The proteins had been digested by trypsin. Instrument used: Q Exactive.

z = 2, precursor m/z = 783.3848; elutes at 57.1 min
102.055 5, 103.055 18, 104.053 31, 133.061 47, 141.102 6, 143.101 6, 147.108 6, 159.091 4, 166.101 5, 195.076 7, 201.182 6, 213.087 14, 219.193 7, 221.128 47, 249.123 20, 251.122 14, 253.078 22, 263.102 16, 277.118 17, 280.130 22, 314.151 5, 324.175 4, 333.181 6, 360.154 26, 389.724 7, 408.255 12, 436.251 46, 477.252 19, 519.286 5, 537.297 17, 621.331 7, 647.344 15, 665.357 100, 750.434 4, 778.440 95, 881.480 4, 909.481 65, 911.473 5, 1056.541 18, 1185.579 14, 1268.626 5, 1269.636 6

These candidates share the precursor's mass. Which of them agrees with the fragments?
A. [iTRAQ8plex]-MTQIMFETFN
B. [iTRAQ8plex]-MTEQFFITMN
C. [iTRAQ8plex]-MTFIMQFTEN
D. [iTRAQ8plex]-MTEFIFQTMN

Best fit: A
Totals of matched b and y ions: 9 for A, 3 for B, 4 for C and 3 for D.

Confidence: secure
Interpreted peaks: [(133.061, "y1"), (280.130, "y2"), (436.251, "b1"), (537.297, "b2"), (665.357, "b3"), (778.440, "b4"), (909.481, "b5"), (1056.541, "b6"), (1185.579, "b7"), (263.102, "y2-NH3"), (519.286, "b2-H2O"), (647.344, "b3-H2O"), (1268.626, "b8-H2O"), (1269.636, "b8-NH3"), (408.255, "a1"), (881.480, "a5"), (221.128, "internal-TF-CO"), (249.123, "internal-TF"), (277.118, "internal-FE"), (102.055, "Imm-E"), (104.053, "Imm-M")]